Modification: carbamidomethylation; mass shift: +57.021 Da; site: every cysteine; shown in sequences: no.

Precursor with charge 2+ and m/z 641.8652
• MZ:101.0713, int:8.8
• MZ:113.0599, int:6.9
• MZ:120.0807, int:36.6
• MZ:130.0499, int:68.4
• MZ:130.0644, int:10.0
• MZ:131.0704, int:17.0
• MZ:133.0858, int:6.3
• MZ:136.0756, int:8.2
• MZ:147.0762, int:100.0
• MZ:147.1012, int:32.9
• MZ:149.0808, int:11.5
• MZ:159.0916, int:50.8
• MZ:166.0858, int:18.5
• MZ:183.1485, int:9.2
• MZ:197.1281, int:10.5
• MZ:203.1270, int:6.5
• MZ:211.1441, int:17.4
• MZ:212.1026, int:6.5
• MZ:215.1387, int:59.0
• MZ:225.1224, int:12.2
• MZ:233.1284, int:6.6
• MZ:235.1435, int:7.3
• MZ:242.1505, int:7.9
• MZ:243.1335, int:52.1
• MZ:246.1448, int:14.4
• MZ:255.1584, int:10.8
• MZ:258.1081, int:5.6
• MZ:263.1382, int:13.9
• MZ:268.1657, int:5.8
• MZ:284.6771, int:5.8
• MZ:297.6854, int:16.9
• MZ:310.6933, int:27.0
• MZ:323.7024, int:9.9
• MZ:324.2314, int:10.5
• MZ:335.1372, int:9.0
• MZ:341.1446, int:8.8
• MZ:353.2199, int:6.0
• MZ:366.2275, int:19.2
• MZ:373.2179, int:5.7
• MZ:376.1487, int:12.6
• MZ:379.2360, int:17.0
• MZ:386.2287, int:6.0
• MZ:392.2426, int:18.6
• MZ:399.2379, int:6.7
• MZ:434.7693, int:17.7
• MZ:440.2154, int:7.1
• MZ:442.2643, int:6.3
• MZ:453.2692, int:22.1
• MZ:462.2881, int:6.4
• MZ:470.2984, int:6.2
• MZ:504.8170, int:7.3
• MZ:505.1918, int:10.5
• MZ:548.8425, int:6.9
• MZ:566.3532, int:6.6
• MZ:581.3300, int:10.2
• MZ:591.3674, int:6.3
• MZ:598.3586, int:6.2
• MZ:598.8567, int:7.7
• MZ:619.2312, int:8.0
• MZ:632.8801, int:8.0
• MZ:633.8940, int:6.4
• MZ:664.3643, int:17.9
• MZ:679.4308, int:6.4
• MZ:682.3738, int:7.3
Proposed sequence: ELLPLLEQTVQ
Est. probability: 98%
Other candidates: none
Modified residues: none
Chemical formula: C58H99N13O19
Calculated monoisotopic mass: 1281.7180 Da
Mass error: -1.7 ppm
Intensity explained: 37%
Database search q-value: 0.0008
Neutral mass: 1281.716 Da
Peptide ends: one end was not made by the enzyme
Residues the ladder does not order: E1-L2, L3-P4, E7-T9
Matched peaks: 101.0713 -> immonium Q | 130.0499 -> y1-17 | 147.0762 -> y1 | 215.1387 -> a2 | 225.1224 -> b2-18 | 243.1335 -> b2 | 246.1448 -> y2 | 453.2692 -> b4 | 566.3532 -> b5 | 581.3300 -> int. PLLEQ | 679.4308 -> b6 | 682.3738 -> int. PLLEQT

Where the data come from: Enzymatic digestion was performed using trypsin. Precursors were fragmented using HCD; instrument: Q Exactive HF.